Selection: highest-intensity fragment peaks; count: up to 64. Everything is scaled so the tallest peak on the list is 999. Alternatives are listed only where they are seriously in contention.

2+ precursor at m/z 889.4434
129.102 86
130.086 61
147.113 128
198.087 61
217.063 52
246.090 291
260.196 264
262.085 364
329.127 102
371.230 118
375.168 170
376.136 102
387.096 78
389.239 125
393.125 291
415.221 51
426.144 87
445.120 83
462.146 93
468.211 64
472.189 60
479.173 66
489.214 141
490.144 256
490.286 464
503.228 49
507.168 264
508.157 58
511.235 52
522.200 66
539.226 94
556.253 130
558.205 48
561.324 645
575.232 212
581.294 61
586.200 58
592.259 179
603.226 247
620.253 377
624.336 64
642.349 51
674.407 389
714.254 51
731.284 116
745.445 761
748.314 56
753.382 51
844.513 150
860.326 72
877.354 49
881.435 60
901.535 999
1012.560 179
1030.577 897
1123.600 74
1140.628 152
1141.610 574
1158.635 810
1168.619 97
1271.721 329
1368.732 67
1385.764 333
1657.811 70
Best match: M[+15.9949]NMNLQEGVALATELK (medium); MNM[+15.9949]NLQEGVALATELK (very low)
From protein: Triosephosphate isomerase (tpiA_2, D8DVS6)
Protein positions: 12-27
Species: Segatella baroniae
Fragment annotation (first sequence):
129.102,y1-H2O
130.086,y1-NH3
147.113,y1
198.087,b2-CH4SO
246.090,int NM
260.196,y2
262.085,b2
329.127,b3-CH4SO
371.230,y3-H2O
389.239,y3
393.125,b3
415.221,int LATE
479.173,a4
490.144,b4-NH3
490.286,y4
507.168,b4
556.253,b5-CH4SO
561.324,y5
592.259,a5
603.226,b5-NH3
620.253,b5
674.407,y6
731.284,b6-NH3
745.445,y7
748.314,b6
844.513,y8
860.326,b7-NH3
877.354,b7
901.535,y9
1012.560,y10-H2O
1030.577,y10
1140.628,y11-H2O
1141.610,y11-NH3
1158.635,y11
1271.721,y12
1368.732,y13-NH3
1385.764,y13

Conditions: This sample is of Segatella baroniae B14 origin. Sample conditions: strain: B14; material: cells; medium: M2-B. Digested with trypsin. MS instrument: Q Exactive HF | fragmentation: HCD.